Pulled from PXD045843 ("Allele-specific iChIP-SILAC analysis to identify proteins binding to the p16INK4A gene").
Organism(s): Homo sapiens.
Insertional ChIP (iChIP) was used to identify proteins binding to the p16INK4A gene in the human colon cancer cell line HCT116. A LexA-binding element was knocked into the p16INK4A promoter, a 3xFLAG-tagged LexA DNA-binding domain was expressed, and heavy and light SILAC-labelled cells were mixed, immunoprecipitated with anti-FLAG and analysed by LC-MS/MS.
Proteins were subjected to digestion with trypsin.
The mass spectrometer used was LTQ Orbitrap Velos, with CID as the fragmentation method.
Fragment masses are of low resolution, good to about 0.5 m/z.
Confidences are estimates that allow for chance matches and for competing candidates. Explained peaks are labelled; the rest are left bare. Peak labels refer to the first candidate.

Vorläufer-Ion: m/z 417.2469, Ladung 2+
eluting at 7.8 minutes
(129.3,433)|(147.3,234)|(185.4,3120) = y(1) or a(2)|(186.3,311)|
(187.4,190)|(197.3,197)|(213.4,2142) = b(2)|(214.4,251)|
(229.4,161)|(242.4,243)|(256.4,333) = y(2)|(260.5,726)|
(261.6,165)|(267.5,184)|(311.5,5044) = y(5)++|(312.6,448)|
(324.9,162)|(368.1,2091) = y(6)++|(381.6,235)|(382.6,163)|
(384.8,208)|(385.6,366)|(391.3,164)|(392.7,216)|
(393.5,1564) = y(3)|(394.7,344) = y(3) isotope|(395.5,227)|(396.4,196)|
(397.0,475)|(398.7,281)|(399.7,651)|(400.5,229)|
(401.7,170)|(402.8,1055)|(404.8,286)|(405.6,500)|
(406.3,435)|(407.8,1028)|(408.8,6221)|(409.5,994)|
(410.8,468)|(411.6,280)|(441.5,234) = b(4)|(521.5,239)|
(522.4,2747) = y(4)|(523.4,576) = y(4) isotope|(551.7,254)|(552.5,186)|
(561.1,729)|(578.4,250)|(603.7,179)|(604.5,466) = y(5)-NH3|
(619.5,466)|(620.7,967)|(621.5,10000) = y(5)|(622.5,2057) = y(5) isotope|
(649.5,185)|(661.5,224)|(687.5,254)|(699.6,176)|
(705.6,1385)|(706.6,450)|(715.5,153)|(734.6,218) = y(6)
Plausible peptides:
1) VIVEHAR(+10.01) (prob. 0.99)
Modifications: a heavy SILAC label on R7
Formula: C30[13C]6H62N8[15N]4O10
Precursor mass error: -0.2 ppm
Intensity explained: 56%
Backbone bonds with an ion: 5 of 6
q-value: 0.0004
Measured neutral mass: 832.479 Da
Residues whose order the peaks leave open: A6-R7